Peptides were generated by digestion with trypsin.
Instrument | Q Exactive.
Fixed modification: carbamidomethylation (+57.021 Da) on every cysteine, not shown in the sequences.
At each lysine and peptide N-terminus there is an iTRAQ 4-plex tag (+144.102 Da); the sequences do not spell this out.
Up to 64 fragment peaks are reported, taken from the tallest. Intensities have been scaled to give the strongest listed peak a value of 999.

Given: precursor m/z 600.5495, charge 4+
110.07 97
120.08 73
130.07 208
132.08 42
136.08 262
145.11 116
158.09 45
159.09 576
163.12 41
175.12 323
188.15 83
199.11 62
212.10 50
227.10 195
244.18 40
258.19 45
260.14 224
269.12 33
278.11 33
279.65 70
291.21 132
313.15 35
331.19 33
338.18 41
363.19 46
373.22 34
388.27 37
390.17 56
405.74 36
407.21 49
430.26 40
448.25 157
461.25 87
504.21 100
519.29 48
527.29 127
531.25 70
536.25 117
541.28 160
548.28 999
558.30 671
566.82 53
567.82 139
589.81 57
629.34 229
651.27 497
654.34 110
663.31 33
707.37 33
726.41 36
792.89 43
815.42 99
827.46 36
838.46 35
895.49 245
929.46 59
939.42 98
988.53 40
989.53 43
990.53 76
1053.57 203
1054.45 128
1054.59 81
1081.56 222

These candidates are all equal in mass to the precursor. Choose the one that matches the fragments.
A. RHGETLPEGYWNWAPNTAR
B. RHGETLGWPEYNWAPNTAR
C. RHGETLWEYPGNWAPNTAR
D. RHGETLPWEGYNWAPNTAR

B; RHGETLGWPEYNWAPNTAR. The number of matched b and y ions is 10 for A, 16 for B, 11 for C and 11 for D.

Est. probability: 99%
Identified fragments: 175.12 y1; 461.25 y4; 558.30 y5; 279.65 y5++; 629.34 y6; 815.42 y7; 929.46 y8; 363.19 b5++; 838.46 b6; 895.49 b7; 448.25 b7++; 1081.56 b8; 541.28 b8++; 589.81 b9++; 654.34 b10++; 792.89 b12++; 158.09 y1-NH3; 707.37 b5-H2O; 1053.57 a8; 199.11 int. PE-CO; 212.10 int. PN; 227.10 int. PE; 278.11 int. YN; 313.15 int. PNT; 390.17 int. PEY; 504.21 int. PEYN; 110.07 H immonium; 136.08 Y immonium; 159.09 W immonium; 145.11 tag ion